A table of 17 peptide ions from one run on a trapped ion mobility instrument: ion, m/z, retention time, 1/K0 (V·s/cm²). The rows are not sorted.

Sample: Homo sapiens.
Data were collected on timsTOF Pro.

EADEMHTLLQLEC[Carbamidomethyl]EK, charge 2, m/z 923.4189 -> 1/K0 1.142, RT 62.7 min
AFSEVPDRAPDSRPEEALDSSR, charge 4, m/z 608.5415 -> 1/K0 0.897, RT 43.1 min
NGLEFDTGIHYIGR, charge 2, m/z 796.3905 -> 1/K0 1.084, RT 60.4 min
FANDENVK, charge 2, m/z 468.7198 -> 1/K0 0.825, RT 17.8 min
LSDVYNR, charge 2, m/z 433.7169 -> 1/K0 0.785, RT 22.6 min
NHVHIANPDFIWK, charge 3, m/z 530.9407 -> 1/K0 0.874, RT 49.3 min
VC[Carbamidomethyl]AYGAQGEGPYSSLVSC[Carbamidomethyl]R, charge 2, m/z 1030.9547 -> 1/K0 1.153, RT 53.6 min
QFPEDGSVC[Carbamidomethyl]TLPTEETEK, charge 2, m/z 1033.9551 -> 1/K0 1.159, RT 54.9 min
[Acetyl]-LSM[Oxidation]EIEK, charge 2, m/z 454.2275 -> 1/K0 0.819, RT 22.8 min
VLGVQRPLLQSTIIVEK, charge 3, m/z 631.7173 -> 1/K0 0.877, RT 64.2 min
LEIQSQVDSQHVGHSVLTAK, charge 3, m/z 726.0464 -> 1/K0 0.985, RT 43.7 min
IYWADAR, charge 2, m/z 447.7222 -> 1/K0 0.828, RT 38.3 min
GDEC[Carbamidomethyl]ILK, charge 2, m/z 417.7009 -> 1/K0 0.778, RT 25.8 min
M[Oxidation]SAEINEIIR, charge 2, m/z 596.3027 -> 1/K0 0.890, RT 46.0 min
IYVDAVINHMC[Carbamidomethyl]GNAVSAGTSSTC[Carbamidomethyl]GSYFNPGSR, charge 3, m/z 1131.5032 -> 1/K0 1.100, RT 71.7 min
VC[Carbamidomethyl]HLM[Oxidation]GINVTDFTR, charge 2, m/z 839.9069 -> 1/K0 1.085, RT 55.2 min
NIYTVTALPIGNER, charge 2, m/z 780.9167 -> 1/K0 1.035, RT 66.3 min